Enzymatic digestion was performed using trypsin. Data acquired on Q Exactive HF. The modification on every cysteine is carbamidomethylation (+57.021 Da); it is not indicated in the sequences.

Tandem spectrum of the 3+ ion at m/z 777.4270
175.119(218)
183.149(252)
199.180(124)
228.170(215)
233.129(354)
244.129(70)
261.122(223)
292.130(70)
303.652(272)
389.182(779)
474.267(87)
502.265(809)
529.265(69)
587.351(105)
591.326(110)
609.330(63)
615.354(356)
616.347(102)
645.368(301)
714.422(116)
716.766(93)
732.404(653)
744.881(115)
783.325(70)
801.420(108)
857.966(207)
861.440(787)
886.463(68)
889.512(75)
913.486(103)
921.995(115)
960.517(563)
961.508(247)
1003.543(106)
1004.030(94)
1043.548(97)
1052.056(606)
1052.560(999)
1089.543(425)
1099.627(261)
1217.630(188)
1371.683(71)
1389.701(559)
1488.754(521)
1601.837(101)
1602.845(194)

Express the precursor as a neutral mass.
(m/z − 1.00728) × 3 = 2329.259 Da.

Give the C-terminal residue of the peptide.
Arginine, symbol R.

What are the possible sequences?
KVPYQLIVGDKEVESGTVNVR, probability 99%

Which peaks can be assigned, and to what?
y1 at 175.12; y6 at 645.37; y7 at 732.40; y8 at 861.44; y9 at 960.52; y10 at 1089.54; y11 at 1217.63; y11²⁺ at 609.33; y13 at 1389.70; y14 at 1488.75; y14²⁺ at 744.88; y15 at 1601.84; y15²⁺ at 801.42; y16²⁺ at 857.97; y17²⁺ at 922.00; y18²⁺ at 1003.54; y19²⁺ at 1052.06; b2 at 228.17; b5 at 616.35; y13-H2O at 1371.68; y19-NH3²⁺ at 1043.55; b17-H2O²⁺ at 913.49; internal-PY-CO at 233.13; internal-DK at 244.13; internal-PY at 261.12; internal-YQ at 292.13; internal-PYQ at 389.18; internal-PYQL at 502.27; internal-PYQLIV at 714.42; y19²⁺ iso1 at 1052.56; y15 iso1 at 1602.85

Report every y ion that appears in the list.
y1, y6, y7, y8, y9, y10, y11, y13, y14, y15, y16, y17, y18 and y19.

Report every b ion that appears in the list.
b2 and b5.